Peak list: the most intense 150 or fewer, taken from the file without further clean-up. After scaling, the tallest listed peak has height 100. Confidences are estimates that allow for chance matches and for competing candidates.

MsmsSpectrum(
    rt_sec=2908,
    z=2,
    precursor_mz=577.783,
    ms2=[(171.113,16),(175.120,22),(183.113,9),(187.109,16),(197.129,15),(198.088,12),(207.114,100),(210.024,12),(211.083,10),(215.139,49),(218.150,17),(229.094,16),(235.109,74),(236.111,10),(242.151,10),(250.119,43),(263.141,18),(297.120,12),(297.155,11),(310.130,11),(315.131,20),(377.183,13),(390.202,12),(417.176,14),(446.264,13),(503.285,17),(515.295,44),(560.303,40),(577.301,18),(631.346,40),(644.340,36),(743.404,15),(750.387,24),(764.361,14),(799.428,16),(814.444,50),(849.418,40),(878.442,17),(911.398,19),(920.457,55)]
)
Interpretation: YAASMAGLQDK, fairly confident
Molecular formula: C49H79N13O17S; Explained intensity: 40%; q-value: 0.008; Source protein: Mitofilin (THAPSDRAFT_11175, B8LD99); Measured neutral mass: 1153.551 Da
Peak labels: 207.114 [a2]; 235.109 [b2]; 236.111 [b2 isotope]; 242.151 [AGL internal]; 390.202 [y3]; 503.285 [y4]; 560.303 [y5]; 631.346 [y6]; 849.418 [y8]; 920.457 [y9]

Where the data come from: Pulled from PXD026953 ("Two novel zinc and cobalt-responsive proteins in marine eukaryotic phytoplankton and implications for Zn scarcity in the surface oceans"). The study asks how marine diatoms respond at the proteome level to scarce zinc and cobalt, and identifies two Zn/Co responsive proteins (ZCRP-A and ZCRP-B). In this dataset, Thalassiosira pseudonana cultures grown with added zinc (no cobalt) or with a range of added cobalt (no zinc) were analysed by label-free global proteomics. The sample: organism: Thalassiosira pseudonana; strain: CCMP1335; material: whole cells; treatment: cobalt added (no zinc); time: log phase; medium: EDTA-buffered trace metal seawater medium. Enzyme: trypsin. Data were collected on Q Exactive.